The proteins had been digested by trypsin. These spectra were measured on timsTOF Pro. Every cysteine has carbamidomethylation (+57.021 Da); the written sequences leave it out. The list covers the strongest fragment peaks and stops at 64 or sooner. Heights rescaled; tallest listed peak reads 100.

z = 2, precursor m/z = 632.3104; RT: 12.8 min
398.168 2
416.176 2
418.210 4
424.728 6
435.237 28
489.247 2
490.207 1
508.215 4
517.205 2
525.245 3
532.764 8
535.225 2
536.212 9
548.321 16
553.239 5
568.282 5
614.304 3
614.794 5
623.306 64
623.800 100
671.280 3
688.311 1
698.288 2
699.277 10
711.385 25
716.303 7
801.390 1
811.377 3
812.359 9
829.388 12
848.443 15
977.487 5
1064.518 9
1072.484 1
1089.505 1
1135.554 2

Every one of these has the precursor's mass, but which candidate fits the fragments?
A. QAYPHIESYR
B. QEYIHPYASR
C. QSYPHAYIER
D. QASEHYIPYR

D.

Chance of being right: 0.99
Annotation:
ion	m/z
b4-H2O	398.168
b4	416.176
y3-NH3	418.210
y6(2+)	424.728
y3	435.237
y7(2+)	489.247
int. SEHY	517.205
a5	525.245
y8(2+)	532.764
b5-H2O	535.225
b5-NH3	536.212
y4	548.321
b5	553.239
y9(2+)	568.282
parent-H2O(2+)	623.306
parent-NH3(2+)	623.800
a6	688.311
b6-H2O	698.288
b6-NH3	699.277
y5	711.385
b6	716.303
a7	801.390
b7-H2O	811.377
b7-NH3	812.359
b7	829.388
y6	848.443
y7	977.487
y8	1064.518
b9-NH3	1072.484
b9	1089.505
y9	1135.554